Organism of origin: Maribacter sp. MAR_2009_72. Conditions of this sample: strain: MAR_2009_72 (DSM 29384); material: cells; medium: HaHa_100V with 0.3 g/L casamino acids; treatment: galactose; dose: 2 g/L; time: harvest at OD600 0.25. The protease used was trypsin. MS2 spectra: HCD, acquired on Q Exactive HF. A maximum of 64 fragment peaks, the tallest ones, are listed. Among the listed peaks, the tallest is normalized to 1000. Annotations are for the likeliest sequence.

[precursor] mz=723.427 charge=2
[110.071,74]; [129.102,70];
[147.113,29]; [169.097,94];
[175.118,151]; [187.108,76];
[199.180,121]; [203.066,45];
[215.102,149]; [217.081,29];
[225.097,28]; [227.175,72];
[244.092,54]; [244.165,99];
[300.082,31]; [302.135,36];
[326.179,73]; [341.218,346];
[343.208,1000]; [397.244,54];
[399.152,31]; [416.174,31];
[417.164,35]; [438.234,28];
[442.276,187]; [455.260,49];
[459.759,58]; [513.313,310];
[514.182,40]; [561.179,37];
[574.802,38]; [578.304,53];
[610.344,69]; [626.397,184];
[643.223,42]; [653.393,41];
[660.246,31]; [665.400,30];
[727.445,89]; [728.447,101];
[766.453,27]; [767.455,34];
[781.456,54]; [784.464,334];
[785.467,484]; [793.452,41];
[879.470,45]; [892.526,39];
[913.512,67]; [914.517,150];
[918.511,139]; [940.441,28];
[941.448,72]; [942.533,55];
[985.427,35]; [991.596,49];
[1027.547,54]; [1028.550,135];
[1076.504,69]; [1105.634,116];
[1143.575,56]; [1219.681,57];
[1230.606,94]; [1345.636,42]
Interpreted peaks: 110.071 = imm. H, 129.102 = y1-H2O, 147.113 = y1, 199.180 = a2, 227.175 = b2, 244.165 = y2, 341.218 = y3, 397.244 = b4-H2O, 438.234 = y4-NH3, 455.260 = y4, 459.759 = y8++, 610.344 = y11++, 653.393 = y6, 665.400 = b6, 781.456 = y7, 793.452 = b7, 892.526 = b8, 918.511 = y8, 991.596 = b9, 1105.634 = b10, 1219.681 = y11
Candidates:
#1 LLSTIHQVVNPPK | 99%
PTMs: none; Molecular formula: C66H112N18O18; Precursor neutral mass: 1444.839 Da; Residues the ladder does not order: S3-I5
Another precursor seems to contribute: VDSDNEGTIAVPAR, charge 2, m/z 722.36; its peaks: 175.118 = y1, 215.102 = b2, 302.135 = b3, 343.208 = y3, 417.164 = b4, 442.276 = y4, 513.313 = y5, 626.397 = y6, 660.246 = b6, 727.445 = y7, 784.464 = y8, 913.512 = y9, 1027.547 = y10